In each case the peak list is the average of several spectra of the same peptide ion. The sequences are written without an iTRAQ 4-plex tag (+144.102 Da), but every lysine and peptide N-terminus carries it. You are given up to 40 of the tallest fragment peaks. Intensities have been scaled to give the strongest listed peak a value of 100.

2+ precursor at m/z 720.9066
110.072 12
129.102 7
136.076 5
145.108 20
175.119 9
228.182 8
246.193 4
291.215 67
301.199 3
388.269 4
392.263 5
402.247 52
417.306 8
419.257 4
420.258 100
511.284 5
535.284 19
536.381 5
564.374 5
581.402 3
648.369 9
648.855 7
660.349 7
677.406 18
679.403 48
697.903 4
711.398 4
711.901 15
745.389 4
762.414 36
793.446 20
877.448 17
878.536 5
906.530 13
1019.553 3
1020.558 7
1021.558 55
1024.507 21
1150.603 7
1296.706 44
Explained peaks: {"291.22": "y1", "420.26": "y2", "535.28": "y3", "648.37": "y4", "762.41": "y5", "877.45": "y6", "1024.51": "y7", "417.31": "b1", "564.37": "b2", "679.40": "b3", "793.45": "b4", "906.53": "b5", "1021.56": "b6", "511.28": "b6(2+)", "1150.60": "b7", "402.25": "y2-18", "745.39": "y5-17", "536.38": "a2", "878.54": "a5", "711.90": "precursor-18(2+)", "145.11": "intact tag"}
Proposed peptides:
- KFDNIDEK	0.99
Modifications: only the fixed ones
Formula: C56[13C]9H105N14[15N]3O19
Explained intensity: 77%
Bond coverage: 7 of 7

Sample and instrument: The sample derives from Plasmodium falciparum. Fragmentation used: HCD.